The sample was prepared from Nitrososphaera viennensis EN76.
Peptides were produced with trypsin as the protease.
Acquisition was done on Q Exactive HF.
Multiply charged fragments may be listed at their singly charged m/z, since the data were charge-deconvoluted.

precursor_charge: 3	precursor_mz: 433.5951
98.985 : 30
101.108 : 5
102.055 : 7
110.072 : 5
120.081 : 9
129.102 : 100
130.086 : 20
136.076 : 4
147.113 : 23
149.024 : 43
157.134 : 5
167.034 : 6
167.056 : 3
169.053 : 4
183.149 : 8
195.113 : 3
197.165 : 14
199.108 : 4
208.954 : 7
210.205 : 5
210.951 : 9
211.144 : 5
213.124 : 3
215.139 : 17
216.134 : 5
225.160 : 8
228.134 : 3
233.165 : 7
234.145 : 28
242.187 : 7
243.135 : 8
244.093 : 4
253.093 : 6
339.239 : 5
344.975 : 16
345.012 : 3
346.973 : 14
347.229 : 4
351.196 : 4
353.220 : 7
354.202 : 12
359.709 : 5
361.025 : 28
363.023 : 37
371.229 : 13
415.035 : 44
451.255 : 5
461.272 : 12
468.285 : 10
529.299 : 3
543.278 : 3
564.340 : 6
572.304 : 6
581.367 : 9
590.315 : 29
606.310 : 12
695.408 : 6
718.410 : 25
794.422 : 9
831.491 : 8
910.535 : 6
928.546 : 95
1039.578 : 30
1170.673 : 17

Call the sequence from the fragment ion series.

The 3+ precursor at m/z 433.5951 corresponds to a neutral mass of 1297.763 Da.

The y ladder begins at 19.018 (water plus a proton) and is read from the C-terminus:
y1 147.113: +128.095 = K
y2 234.145: +87.032 = S
y3 347.229: +113.084 = L/I
y4 461.272: +114.043 = N
y5 590.315: +129.043 = E
y6 718.410: +128.095 = K
y7 831.491: +113.081 = L/I
y8 928.546: +97.055 = P
y10 1170.673: +242.127 = a gap that may be E + L/I, or K + N (this step gives no order)
From the last y ion up to MH+: 128.10 = K

Here is the b series, read from the N-terminus and starting from a proton (1.007):
b2 242.187: +241.180 = a gap that may be K + L/I (this step gives no order)
b3 371.229: +129.042 = E
b4 468.285: +97.056 = P
b5 581.367: +113.082 = L/I

Given the precursor mass, the b ion at 242.187 and the y ion at 1170.673 break bonds that are 113.08 apart: L/I

The match is the peptide KLEPLKENLSK. Its calculated mass is 1297.761 Da. Note that the steps do not separate L from I.

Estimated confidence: 0.99
Peak identities:
ion	m/z
a1	101.108
immonium E	102.055
y1-H2O	129.102
y1-NH3	130.086
y1	147.113
internal PL-CO	183.149
internal PL	211.144
internal LE-CO	215.139
y2-H2O	216.134
b2-NH3	225.160
internal NL	228.134
y2	234.145
b2	242.187
internal LE	243.135
internal EN	244.093
internal PLK	339.239
y3	347.229
y6-NH3(2+)	351.196
b3-H2O	353.220
b3-NH3	354.202
y6(2+)	359.709
b3	371.229
b4-NH3	451.255
y4	461.272
b4	468.285
y9(2+)	529.299
b5-NH3	564.340
y5-H2O	572.304
b5	581.367
y5	590.315
internal PLKENL	695.408
y6	718.410
y7	831.491
y8-H2O	910.535
y8	928.546
y9-H2O	1039.578
y10	1170.673